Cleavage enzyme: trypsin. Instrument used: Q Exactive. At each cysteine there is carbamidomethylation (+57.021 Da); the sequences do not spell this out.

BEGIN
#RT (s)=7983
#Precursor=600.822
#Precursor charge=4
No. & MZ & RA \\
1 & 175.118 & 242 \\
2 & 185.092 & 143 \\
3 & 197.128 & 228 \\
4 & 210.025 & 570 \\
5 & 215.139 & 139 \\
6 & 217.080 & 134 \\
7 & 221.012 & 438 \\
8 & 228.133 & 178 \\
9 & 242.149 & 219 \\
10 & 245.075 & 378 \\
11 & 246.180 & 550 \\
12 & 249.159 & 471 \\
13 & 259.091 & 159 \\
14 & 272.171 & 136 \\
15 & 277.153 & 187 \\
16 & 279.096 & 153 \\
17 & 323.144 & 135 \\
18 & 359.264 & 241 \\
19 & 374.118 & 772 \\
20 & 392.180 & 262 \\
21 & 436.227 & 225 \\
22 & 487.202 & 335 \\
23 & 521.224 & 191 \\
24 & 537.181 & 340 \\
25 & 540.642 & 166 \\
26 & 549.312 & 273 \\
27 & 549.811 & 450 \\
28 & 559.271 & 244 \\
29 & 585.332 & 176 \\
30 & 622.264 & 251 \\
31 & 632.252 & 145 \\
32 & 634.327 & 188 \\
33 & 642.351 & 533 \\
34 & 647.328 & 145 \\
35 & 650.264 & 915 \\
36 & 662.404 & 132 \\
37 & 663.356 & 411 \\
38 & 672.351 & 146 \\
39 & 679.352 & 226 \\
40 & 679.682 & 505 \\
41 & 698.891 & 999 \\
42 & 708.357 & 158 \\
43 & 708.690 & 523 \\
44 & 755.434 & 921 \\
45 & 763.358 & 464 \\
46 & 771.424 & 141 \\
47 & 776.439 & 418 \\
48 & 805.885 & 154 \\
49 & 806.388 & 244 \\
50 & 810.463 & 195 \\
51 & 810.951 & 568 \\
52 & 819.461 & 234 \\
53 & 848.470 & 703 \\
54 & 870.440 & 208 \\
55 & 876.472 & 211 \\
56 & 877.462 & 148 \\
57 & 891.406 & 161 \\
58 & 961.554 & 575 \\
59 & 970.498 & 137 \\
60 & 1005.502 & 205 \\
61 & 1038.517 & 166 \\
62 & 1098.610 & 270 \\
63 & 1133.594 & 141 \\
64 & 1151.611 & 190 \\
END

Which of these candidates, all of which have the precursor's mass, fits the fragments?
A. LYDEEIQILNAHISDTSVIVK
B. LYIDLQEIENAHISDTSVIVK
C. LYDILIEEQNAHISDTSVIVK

Answer: A

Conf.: 99%
Explained peaks: [(246.180, "y2"), (359.264, "y3"), (848.470, "y8"), (961.554, "y9"), (1098.610, "y10"), (549.811, "y10^2"), (585.332, "y11^2"), (642.351, "y12^2"), (698.891, "y13^2"), (755.434, "y14^2"), (819.461, "y15^2"), (277.153, "b2"), (392.180, "b3"), (521.224, "b4"), (650.264, "b5"), (891.406, "b7"), (810.463, "y15-18^2"), (810.951, "y15-17^2"), (632.252, "b5-18"), (249.159, "a2"), (217.080, "int. DT"), (228.133, "int. LN"), (242.149, "int. IQ"), (245.075, "int. DE"), (259.091, "int. EE"), (279.096, "int. YD"), (323.144, "int. NAH"), (374.118, "int. DEE"), (436.227, "int. LNAH"), (487.202, "int. DEEI"), (537.181, "int. YDEE")]